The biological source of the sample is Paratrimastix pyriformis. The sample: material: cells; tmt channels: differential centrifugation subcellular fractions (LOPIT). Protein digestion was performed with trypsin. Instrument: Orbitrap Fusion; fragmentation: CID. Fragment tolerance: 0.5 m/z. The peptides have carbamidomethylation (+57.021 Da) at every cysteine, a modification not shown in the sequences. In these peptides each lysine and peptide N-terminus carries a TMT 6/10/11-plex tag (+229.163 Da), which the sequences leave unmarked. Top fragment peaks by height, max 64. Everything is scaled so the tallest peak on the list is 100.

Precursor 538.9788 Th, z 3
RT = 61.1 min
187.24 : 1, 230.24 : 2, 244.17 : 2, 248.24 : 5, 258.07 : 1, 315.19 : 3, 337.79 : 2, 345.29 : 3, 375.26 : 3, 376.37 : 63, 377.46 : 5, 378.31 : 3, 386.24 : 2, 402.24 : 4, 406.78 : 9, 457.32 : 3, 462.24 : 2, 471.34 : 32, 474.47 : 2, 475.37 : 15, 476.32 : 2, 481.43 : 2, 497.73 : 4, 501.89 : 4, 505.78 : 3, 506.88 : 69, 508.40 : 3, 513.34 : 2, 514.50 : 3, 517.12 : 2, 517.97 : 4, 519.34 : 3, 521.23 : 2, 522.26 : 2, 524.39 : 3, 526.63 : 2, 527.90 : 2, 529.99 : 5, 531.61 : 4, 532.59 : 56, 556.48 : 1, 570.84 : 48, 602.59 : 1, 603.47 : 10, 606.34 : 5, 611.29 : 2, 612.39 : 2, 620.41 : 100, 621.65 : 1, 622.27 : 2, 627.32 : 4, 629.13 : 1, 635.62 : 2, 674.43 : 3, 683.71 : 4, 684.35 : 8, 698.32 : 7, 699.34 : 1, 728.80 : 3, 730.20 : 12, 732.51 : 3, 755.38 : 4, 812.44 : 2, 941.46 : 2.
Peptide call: ATPGAAGGEAAGVK
Estimated confidence: 0.99
Lower-ranked matches: -
Modified residues: only the fixed ones
Mass error: +0.2 ppm
Explained intensity: 77%
From protein: Spindle pole body protein - Sad1p (PAPYR_6251, A0ABQ8UN08)
Precursor neutral mass: 1613.915 Da
Stretches of unproven order: A1-T2, P3-A5
Peaks accounted for: 376.37 (y1), 475.37 (y2), 532.59 (y3), 603.47 (y4), 674.43 (y5), 337.79 (y5 2+), 402.24 (b2), 627.32 (b5), 698.32 (b6), 755.38 (b7), 406.78 (b8 2+), 506.88 (b10 2+), 570.84 (b12 2+), 620.41 (b13 2+), 457.32 (y2-H2O), 471.34 (a3 or b9 2+), 377.46 (y1 isotope), 476.32 (y2 isotope), 699.34 (b6 isotope)